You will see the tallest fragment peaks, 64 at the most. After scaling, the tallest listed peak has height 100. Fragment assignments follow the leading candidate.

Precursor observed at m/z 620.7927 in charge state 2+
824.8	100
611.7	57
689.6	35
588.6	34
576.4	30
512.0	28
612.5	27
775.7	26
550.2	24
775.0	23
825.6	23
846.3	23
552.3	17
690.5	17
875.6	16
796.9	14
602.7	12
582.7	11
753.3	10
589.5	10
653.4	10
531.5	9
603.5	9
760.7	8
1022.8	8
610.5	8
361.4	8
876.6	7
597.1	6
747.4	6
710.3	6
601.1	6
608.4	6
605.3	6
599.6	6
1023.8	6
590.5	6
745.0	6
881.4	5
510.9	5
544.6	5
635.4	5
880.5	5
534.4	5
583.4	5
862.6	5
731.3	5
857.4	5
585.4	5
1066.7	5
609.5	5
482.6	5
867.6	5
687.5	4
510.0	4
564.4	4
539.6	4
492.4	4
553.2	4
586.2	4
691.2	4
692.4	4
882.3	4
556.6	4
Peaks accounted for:
| m/z | ion |
|---|---|
| 361.4 | y2 +WR |
| 531.5 | y4 +GL |
| 588.6 | y5 +G |
| 689.6 | y6 +T |
| 760.7 | y7 +A |
| 875.6 | y8 +D |
| 1022.8 | y9 +M(+15.99) |
| 512.0 | y9++ |
| 552.3 | b5 |
| 653.4 | b6 +T |
| 880.5 | b9 +GGL |
| 1066.7 | b10 +W |
| 534.4 | b5-H2O |
| 635.4 | b6-H2O |
| 862.6 | b9-H2O |
| 611.7 | precursor-H2O++ |
| 553.2 | b5 M+1 |
| 589.5 | y5 M+1 |
| 690.5 | y6 M+1 |
| 876.6 | y8 M+1 |
| 1023.8 | y9 M+1 |
Interpretation: AFM(+15.99)DATGGLWR
Confidence in the match: 0.99
Chemical formula: C55H81N15O16S
Share of listed intensity explained: 38%
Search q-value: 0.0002
Protein match: NAD(P)H dehydrogenase (quinone) (SELMODRAFT_151339, D8RPY6)
Organism: Selaginella moellendorffii
Observed mass: 1239.571 Da

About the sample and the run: Material from Selaginella moellendorffii was analysed. The sample: run type: fraction series; material: green tissue; extract: native protein extract, size exclusion chromatography; fraction: SEC fraction 06. Proteolytic enzyme: trypsin. Instrument: Orbitrap Fusion Lumos. Fragment masses are of low resolution, good to about 0.5 m/z.